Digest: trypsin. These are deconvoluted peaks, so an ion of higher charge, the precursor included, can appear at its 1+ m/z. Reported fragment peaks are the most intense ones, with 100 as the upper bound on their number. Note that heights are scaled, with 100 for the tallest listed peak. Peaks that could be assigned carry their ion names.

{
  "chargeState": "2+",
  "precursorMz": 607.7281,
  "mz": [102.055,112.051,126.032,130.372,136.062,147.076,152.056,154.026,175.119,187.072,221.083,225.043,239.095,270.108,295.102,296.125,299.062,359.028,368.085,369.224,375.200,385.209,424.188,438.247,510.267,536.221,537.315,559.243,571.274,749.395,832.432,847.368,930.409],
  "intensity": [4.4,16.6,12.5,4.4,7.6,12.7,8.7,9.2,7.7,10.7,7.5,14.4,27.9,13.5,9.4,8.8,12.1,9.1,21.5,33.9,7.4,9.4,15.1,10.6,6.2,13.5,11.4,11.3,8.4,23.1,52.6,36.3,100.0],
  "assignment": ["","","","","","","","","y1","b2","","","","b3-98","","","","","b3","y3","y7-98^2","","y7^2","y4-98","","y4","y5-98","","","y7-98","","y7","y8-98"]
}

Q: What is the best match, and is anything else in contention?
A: ADT(+79.97)PDVS(+79.97)PPR (very high)

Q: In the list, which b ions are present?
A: b2 and b3.